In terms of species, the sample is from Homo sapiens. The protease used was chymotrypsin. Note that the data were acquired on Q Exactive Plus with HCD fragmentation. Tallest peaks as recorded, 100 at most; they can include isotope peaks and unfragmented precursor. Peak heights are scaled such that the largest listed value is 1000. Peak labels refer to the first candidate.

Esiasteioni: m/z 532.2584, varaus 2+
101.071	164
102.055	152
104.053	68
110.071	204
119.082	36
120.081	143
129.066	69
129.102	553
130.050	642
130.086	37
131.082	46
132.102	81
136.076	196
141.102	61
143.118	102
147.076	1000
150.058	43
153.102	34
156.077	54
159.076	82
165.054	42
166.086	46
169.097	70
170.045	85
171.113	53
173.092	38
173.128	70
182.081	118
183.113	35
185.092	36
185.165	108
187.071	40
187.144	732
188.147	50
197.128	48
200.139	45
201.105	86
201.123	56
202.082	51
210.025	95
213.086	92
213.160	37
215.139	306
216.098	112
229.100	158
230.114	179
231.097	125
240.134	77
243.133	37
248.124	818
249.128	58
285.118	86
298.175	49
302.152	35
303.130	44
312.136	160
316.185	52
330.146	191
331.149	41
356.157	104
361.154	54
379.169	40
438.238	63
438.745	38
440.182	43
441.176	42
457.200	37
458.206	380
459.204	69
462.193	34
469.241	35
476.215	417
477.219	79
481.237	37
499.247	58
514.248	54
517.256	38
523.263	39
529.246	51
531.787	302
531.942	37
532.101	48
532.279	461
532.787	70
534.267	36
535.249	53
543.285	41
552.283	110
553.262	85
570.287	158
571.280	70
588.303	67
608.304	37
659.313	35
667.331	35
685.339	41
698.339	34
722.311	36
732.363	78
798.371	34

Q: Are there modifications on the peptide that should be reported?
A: The answer is no.

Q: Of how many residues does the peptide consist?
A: 10 residues long.

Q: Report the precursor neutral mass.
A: Evaluating 2 × (m/z − 1.00728) gives 1062.502 Da.

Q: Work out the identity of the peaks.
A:
  101.071 immonium Q
  104.053 immonium M
  129.066 y1-18
  130.050 y1-17
  131.082 int(SA-28)
  141.102 int(AP-28)
  147.076 y1
  159.076 int(SA)
  169.097 int(AP)
  187.144 a2
  188.147 a2 iso1
  197.128 b2-18
  201.105 int(PM-28)
  202.082 int(NS)
  215.139 b2
  216.098 int(TN)
  229.100 int(PM)
  230.114 y2-18
  231.097 y2-17
  248.124 y2
  249.128 y2 iso1
  285.118 int(TNS-18)
  298.175 b3-18
  303.130 int(TNS)
  312.136 int(PMT-18)
  316.185 b3
  330.146 int(PMT)
  331.149 int(PMT) iso1
  361.154 y3-18
  379.169 y3
  458.206 y4-18
  476.215 y4
  477.219 y4 iso1
  499.247 b5-18
  517.256 b5
  523.263 parent-18^2+
  529.246 y5-18
  570.287 b6-18
  571.280 b6-17
  588.303 b6
  667.331 b7-18
  685.339 b7
  798.371 b8-18

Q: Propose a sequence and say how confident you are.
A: TLTNSAPMTQ
Match probability: 0.99

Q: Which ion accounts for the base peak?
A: The identity of the m/z 147.076 peak is y1: the last residue (Q), charge 1+.

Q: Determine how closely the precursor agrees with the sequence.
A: The calculated m/z is 532.2581, so the error is +0.6 ppm.